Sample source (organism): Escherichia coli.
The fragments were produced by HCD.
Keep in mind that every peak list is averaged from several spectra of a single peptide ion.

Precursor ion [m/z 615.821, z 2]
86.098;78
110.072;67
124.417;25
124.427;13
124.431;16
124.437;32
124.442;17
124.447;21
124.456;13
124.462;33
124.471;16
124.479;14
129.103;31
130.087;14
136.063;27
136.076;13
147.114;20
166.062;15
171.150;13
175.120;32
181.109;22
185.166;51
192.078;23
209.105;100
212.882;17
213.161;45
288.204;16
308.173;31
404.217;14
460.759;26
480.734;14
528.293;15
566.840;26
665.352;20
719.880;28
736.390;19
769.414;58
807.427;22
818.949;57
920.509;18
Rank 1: VIIAAHGNS[Phospho]LR
Estimated confidence: 99%
Modifications: phosphorylation on S9
Share of listed intensity explained: 40%
Source protein: 2,3-bisphosphoglycerate-dependent phosphoglycerate mutase (gpmA, P62707)
Location: 179-189
Stretches of unproven order: V1-I2, I3-S9
Labelled peaks:
86.098 imm L/I
110.072 imm H
175.120 y1
185.166 a2
213.161 b2
288.204 y2
404.217 y8-H3PO4++
460.759 y9-H3PO4++
528.293 y5-H3PO4
566.840 precursor-H3PO4++
665.352 y6-H3PO4
736.390 y7-H3PO4
807.427 y8-H3PO4
920.509 y9-H3PO4